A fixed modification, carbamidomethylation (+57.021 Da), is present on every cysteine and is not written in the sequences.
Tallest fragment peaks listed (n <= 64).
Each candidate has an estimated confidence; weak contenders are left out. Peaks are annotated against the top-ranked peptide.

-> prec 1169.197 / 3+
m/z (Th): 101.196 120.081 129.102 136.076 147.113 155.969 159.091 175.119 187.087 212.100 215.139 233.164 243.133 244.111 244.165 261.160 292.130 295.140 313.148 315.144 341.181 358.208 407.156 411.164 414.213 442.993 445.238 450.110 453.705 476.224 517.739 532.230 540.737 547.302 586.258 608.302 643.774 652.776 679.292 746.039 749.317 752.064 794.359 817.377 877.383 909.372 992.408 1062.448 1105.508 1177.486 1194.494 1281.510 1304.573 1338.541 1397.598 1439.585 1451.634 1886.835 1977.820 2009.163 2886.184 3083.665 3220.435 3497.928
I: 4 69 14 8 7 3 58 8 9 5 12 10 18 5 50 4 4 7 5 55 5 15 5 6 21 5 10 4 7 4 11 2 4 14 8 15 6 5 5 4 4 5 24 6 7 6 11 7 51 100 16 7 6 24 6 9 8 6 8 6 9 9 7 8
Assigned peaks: 120.081 (imm F), 129.102 (y1-H2O+), 136.076 (imm Y), 147.113 (y1+), 159.091 (imm W), 212.100 (internal PN), 215.139 (internal IT), 233.164 (internal FL-CO), 243.133 (internal LE), 244.165 (y2+), 261.160 (internal FL), 292.130 (internal YQ), 295.140 (internal PNT-H2O), 313.148 (internal PNT), 315.144 (b3+), 341.181 (y3-NH3+), 358.208 (y3+), 407.156 (internal DYQ), 414.213 (b4+), 445.238 (y4+), 586.258 (b6+), 608.302 (y5+), 749.317 (b7+), 794.359 (y7+), 877.383 (b8+), 992.408 (b9+), 1177.486 (y11-NH3+), 1194.494 (y11+), 1281.510 (y12+), 1304.573 (b12+), 1338.541 (y13+), 1439.585 (y14+), 1451.634 (b13+)
First choice: AGWVGDYQDPNTFLELFITGSGNNDGEYSNPK
Match confidence: confident
Lower-ranked matches: none in contention
Modified residues: none; Calculated mass: 3504.5746 Da; Bonds covered: 18 of 31; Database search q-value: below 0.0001; Measured neutral mass: 3504.569 Da; Order not shown by the fragments: A1-W3, G5-D6, P10-T12, L14-I18, G22-D25, G26-E27

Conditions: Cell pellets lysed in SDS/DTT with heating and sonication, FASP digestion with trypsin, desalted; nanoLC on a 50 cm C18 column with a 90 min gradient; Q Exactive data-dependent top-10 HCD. Recorded for this sample: material: cell pellet. The digesting enzyme was trypsin. The measurements were made on Q Exactive.